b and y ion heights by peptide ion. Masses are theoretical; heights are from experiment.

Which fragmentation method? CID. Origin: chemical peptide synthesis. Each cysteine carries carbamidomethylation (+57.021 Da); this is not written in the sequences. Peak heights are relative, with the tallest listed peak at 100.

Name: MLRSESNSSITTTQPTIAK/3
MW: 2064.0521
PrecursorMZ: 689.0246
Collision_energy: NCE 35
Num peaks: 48
201.120 1 b3++
218.150 6 y2
245.132 2 b2
265.171 1 y5++
329.200 2 y6++
331.234 4 y3
352.673 1 b6++
379.724 3 y7++
401.233 5 b3
430.248 5 y8++
432.282 4 y4
453.211 4 b8++
480.772 26 y9++
488.265 27 b4
496.727 10 b9++
529.334 100 y5
537.314 11 y10++
553.269 35 b10++
580.830 7 y11++
603.793 53 b11++
617.308 5 b5
624.346 7 y12++
654.317 21 b12++
657.393 72 y6
704.340 7 b6
704.840 7 b13++
724.883 2 y14++
758.441 63 y7
768.870 68 b14++
789.404 1 y15++
818.383 6 b7
832.921 3 y16++
859.488 42 y8
867.920 9 b16++
905.415 3 b8
910.971 4 y17++
924.462 39 b17++
959.981 9 b18++
960.536 86 y9
967.513 2 y18++
992.447 12 b9
1073.620 6 y10
1105.531 17 b10
1160.652 4 y11
1206.578 6 b11
1247.684 1 y12
1307.626 1 b12
1408.674 1 b13

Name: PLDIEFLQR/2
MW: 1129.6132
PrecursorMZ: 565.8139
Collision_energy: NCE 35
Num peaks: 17
175.119 3 y1
211.144 14 b2
303.178 8 y2
326.171 34 b3
403.232 1 y6++
416.262 10 y3
439.255 15 b4
460.745 1 y7++
517.287 1 y8++
563.330 1 y4
692.373 51 y5
715.366 7 b6
805.457 27 y6
828.450 4 b7
920.484 100 y7
956.509 5 b8
1033.568 13 y8

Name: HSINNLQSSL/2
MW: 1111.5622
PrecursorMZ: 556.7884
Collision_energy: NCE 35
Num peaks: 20
219.134 17 y2
225.098 2 b2
283.638 1 b5++
306.166 40 y3
338.182 3 b3
340.180 15 b6++
404.209 29 b7++
434.225 35 y4
447.725 17 b8++
452.225 8 b4
491.241 31 b9++
566.268 15 b5
661.352 6 y6
679.352 54 b6
775.394 3 y7
807.411 100 b7
888.479 1 y8
894.443 35 b8
975.511 1 y9
981.475 10 b9

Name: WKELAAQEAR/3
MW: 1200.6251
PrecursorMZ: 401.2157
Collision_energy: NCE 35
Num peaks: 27
158.094 4 b2++
175.119 8 y1
188.103 1 y3++
222.616 1 b3++
246.156 32 y2
252.132 31 y4++
279.158 20 b4++
287.651 59 y5++
315.182 34 b2
323.169 8 y6++
350.195 64 b6++
375.199 100 y3
379.711 4 y7++
444.224 6 b3
444.233 6 y8++
478.745 25 b8++
503.257 87 y4
508.280 24 y9++
514.264 10 b9++
557.308 18 b4
574.294 39 y5
628.345 34 b5
645.331 2 y6
699.382 18 b6
758.416 1 y7
827.441 1 b7
887.458 1 y8

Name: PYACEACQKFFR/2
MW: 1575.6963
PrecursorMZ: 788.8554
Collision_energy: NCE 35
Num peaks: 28
261.123 13 b2
322.187 16 y2
332.160 15 b3
443.224 5 y6++
469.256 45 y3
478.742 1 y7++
492.191 10 b4
543.263 7 y8++
597.351 28 y4
621.234 11 b5
623.279 22 y9++
628.265 2 b10++
658.797 100 y10++
692.271 14 b6
701.800 6 b11++
725.409 31 y5
740.329 56 y11++
852.302 4 b7
885.440 46 y6
956.477 68 y7
980.360 11 b8
1085.520 44 y8
1108.455 19 b9
1245.550 37 y9
1255.523 11 b10
1316.587 36 y10
1402.592 15 b11
1479.651 4 y11

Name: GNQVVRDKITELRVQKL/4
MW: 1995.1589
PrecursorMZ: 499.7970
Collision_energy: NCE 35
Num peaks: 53
172.072 4 b2
215.147 1 y5+++
244.166 1 y4++
252.841 3 y6+++
260.197 3 y2
295.855 1 y7+++
299.835 7 b8+++
300.130 7 b3
322.216 6 y5++
329.538 1 y8+++
367.233 1 y9+++
371.212 5 b10+++
378.758 100 y6++
385.201 4 b7++
388.255 1 y3
399.199 7 b4
409.931 12 y10+++
414.226 4 b11+++
443.279 12 y7++
448.273 4 y11+++
449.249 6 b8++
451.921 3 b12+++
487.324 21 y4
493.803 32 y8++
503.955 1 b13+++
505.791 5 b9++
533.330 39 y13+++
536.978 5 b14+++
550.345 31 y9++
556.315 4 b10++
566.353 49 y14+++
579.664 8 b15+++
609.039 86 y15+++
614.393 5 y10++
620.836 48 b11++
622.362 94 b16+++
643.425 14 y5
654.368 5 b6
671.906 4 y11++
677.378 1 b12++
749.957 1 y12++
755.428 3 b13++
756.509 3 y6
769.395 9 b7
799.491 2 y13++
804.963 1 b14++
849.025 1 y14++
868.992 3 b15++
885.552 1 y7
897.490 3 b8
986.599 1 y8
1010.574 1 b9
1111.622 1 b10

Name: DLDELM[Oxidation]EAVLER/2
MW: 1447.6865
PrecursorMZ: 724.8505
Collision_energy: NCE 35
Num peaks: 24
229.118 4 b2
304.162 18 y2
344.145 10 b3
417.246 100 y3
432.218 1 y7++
473.188 15 b4
488.760 6 y8++
516.314 52 y4
553.282 4 y9++
586.272 25 b5
587.351 33 y5
610.795 42 y10++
667.337 12 y11++
716.394 63 y6
733.307 6 b6
862.350 17 b7
863.429 55 y7
933.387 36 b8
976.513 30 y8
1032.455 80 b9
1105.556 15 y9
1145.539 34 b10
1220.583 15 y10
1274.582 24 b11

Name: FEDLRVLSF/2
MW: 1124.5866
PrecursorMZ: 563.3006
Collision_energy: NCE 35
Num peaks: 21
166.086 9 y1
253.118 55 y2
277.118 22 b2
331.169 1 b5++
366.202 5 y3
380.703 1 b6++
392.145 10 b3
425.245 1 y7++
437.245 7 b7++
465.271 5 y4
480.761 25 b8++
489.766 2 y8++
505.229 4 b4
621.372 13 y5
661.330 15 b5
734.456 9 y6
760.399 16 b6
849.483 55 y7
873.483 100 b7
960.515 28 b8
978.525 4 y8

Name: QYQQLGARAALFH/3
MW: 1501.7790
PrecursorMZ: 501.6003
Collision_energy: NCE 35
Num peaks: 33
152.076 1 y2++
156.077 13 y1
208.618 1 y3++
244.137 1 y4++
279.655 1 y5++
292.129 4 b2
303.145 4 y2
357.706 7 y6++
393.224 16 y7++
416.229 6 y3
420.188 3 b3
421.735 100 y8++
473.249 1 b8++
478.277 65 y9++
487.266 6 y4
508.767 1 b9++
542.307 51 y10++
544.286 2 b10++
548.246 1 b4
558.303 5 y5
600.828 3 b11++
606.336 29 y11++
661.330 1 b5
674.362 60 b12++
687.867 4 y12++
714.405 1 y6
718.352 1 b6
785.442 1 y7
789.389 1 b7
842.463 1 y8
945.490 1 b8
1200.648 1 b11
1211.664 1 y11

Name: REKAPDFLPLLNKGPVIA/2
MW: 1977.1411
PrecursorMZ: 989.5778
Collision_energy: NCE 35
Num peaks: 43
286.151 1 b2
302.207 1 y3
399.260 2 y4
414.246 4 b3
456.282 3 y5
462.797 1 y9++
485.283 6 b4
511.324 1 y10++
527.788 1 b9++
567.866 1 y11++
582.336 1 b5
584.330 9 b10++
584.377 9 y6
641.400 3 y12++
697.363 38 b6
698.420 23 y7
747.440 1 y14++
761.941 7 b13++
790.451 14 b14++
811.504 4 y8
838.978 2 b15++
844.431 12 b7
847.006 3 y16++
888.512 33 b16++
911.527 1 y17++
924.588 3 y9
945.054 100 b17++
957.515 50 b8
1021.640 21 y10
1054.568 2 b9
1134.724 5 y11
1167.652 9 b10
1280.736 19 b11
1281.793 30 y12
1394.779 13 b12
1396.820 4 y13
1493.873 5 y14
1522.874 17 b13
1564.910 3 y15
1579.896 5 b14
1676.948 1 b15
1693.005 1 y16
1822.047 1 y17

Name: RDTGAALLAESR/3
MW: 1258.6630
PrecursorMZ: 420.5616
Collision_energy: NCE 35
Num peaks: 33
175.119 2 y1
187.095 1 b3++
196.100 1 y3++
231.619 2 y4++
251.124 1 b5++
262.151 7 y2
272.135 1 b2
286.643 2 b6++
288.161 20 y5++
343.185 36 b7++
344.703 9 y6++
373.183 1 b3
380.222 2 y7++
391.194 33 y3
399.727 100 b8++
415.740 1 y8++
430.204 1 b4
435.246 44 b9++
444.251 2 y9++
462.231 78 y4
494.775 1 y10++
499.767 10 b10++
501.242 3 b5
543.283 3 b11++
552.288 1 y11++
572.279 18 b6
575.315 26 y5
685.363 33 b7
688.399 2 y6
759.436 1 y7
798.447 3 b8
869.484 1 b9
998.527 1 b10

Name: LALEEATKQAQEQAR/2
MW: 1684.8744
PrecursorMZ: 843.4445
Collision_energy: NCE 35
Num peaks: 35
246.156 2 y2
298.213 2 b3
374.215 13 y3
427.255 3 b4
503.257 15 y4
528.290 3 b10++
530.281 3 y9++
556.298 5 b5
565.799 4 y10++
592.320 1 b11++
627.335 7 b6
630.321 17 y11++
631.316 28 y5
694.842 18 y12++
702.353 76 y6
720.870 1 b13++
728.383 9 b7
751.384 32 y13++
756.389 2 b14++
786.902 13 y14++
830.411 100 y7
856.477 5 b8
958.506 64 y8
984.536 21 b9
1055.573 9 b10
1059.554 72 y9
1130.591 53 y10
1183.632 8 b11
1259.634 27 y11
1312.674 7 b12
1388.676 10 y12
1440.733 3 b13
1501.760 2 y13
1511.770 5 b14
1572.798 1 y14

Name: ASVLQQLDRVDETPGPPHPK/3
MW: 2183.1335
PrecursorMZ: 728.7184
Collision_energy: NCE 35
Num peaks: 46
244.166 16 y2
258.145 6 b3
288.169 5 y5++
316.679 3 y6++
365.206 87 y7++
371.229 19 b4
381.224 11 y3
415.730 21 y8++
478.277 12 y4
480.251 4 y9++
499.287 9 b5
506.283 24 b9++
537.764 5 y10++
555.817 13 b10++
575.330 73 y5
587.299 9 y11++
613.330 49 b11++
627.346 13 b6
632.352 45 y6
665.349 33 y12++
677.852 47 b12++
722.863 6 y13++
729.404 1 y7
740.430 8 b7
776.902 6 b14++
779.405 29 y14++
805.413 9 b15++
830.452 28 y8
843.434 43 y15++
855.457 18 b8
902.465 4 b17++
907.463 71 y16++
959.495 18 y9
964.005 53 y17++
970.995 100 b18++
1011.558 22 b9
1013.539 16 y18++
1019.521 12 b19++
1074.521 20 y10
1110.627 28 b10
1173.590 5 y11
1225.654 13 b11
1329.691 2 y12
1354.696 11 b12
1455.744 30 b13
1609.818 1 b15